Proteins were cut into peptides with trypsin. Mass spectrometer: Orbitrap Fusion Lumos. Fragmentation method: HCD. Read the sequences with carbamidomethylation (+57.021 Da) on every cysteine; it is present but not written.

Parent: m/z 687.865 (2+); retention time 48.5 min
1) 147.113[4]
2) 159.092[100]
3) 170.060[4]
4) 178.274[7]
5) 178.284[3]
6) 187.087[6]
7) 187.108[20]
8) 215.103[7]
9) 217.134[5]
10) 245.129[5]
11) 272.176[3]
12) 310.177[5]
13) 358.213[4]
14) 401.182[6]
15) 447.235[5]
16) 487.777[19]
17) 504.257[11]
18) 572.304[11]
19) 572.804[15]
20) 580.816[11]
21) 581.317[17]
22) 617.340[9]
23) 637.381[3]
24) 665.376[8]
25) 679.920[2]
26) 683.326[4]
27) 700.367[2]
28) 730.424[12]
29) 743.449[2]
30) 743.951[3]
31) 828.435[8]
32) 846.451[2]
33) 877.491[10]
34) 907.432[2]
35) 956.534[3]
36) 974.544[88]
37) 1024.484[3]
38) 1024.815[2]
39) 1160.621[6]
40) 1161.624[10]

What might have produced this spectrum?
DVWPFLLGHYK (0.99)

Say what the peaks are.
* 147.113 = y1
* 159.092 = Imm-W
* 187.108 = a2
* 215.103 = b2
* 217.134 = int PF-CO
* 245.129 = int PF
* 310.177 = y2
* 358.213 = int PFL
* 401.182 = b3
* 447.235 = y3
* 487.777 = y8++
* 504.257 = y4
* 572.304 = y9-NH3++
* 572.804 = y9-NH3++ isotope
* 580.816 = y9++
* 617.340 = y5
* 665.376 = int PFLLGH
* 730.424 = y6
* 877.491 = y7
* 974.544 = y8
* 1160.621 = y9

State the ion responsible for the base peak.
What appears at m/z 159.092 is Imm-W, namely the immonium ion of tryptophan.